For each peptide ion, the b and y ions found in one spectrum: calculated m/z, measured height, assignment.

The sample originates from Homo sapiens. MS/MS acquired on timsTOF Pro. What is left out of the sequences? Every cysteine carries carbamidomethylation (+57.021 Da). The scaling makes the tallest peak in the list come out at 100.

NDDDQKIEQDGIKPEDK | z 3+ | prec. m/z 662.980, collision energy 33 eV
460.131	54	b4
488.235	63	y4
579.786	100	y10++
616.330	60	y5
786.436	46	y7
879.431	49	y15++
1029.521	34	y9
1158.564	21	y10

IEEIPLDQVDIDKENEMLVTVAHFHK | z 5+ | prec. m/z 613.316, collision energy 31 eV
243.134	71	b2
284.172	42	y2
372.177	100	b3
420.230	78	y7++
431.240	32	y3
469.764	63	y8++
485.261	69	b4
568.299	31	y4
582.313	26	b5
591.826	54	y10++
639.336	50	y5
656.348	21	y11++
695.397	46	b6
713.369	26	y12++
738.405	38	y6
810.424	37	b7
839.452	31	y7
899.451	38	y15++
938.521	72	y8
1013.507	29	y17++
1037.551	20	b9
1051.605	9	y9

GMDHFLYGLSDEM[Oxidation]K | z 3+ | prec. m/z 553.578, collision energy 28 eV
538.218	100	y4
561.258	66	b10++
588.224	50	b5
625.250	73	y5
701.308	50	b6
738.334	55	y6
795.355	23	y7

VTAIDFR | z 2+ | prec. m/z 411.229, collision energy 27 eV
322.187	100	y2
437.214	45	y3
550.298	39	y4
621.336	48	y5
722.383	63	y6

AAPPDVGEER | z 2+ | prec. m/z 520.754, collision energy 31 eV
304.162	20	y2
452.214	67	b5
490.226	46	y4
589.294	100	y5
704.321	70	y6
801.374	48	y7
898.427	65	y8

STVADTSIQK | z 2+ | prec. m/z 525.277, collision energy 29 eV
576.335	49	y5
691.362	81	y6
762.399	100	y7
775.383	42	b8
861.468	48	y8

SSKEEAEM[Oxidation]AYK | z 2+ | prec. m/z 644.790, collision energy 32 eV
310.176	53	y2
432.209	81	b4
657.291	100	y5
728.328	93	y6
857.371	28	y7
986.414	50	y8

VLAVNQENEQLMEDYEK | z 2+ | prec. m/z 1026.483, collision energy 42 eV
213.160	54	b2
276.155	71	y2
284.197	36	b3
383.265	40	b4
439.219	23	y3
497.308	100	b5
554.246	54	y4
625.367	58	b6
683.288	56	y5
754.409	49	b7
814.329	33	y6
868.452	37	b8
927.413	97	y7
997.495	23	b9
1055.471	47	y8
1125.553	23	b10
1184.514	28	y9
1238.638	63	b11
1298.557	49	y10
1427.599	15	y11
1555.658	50	y12
1669.701	62	y13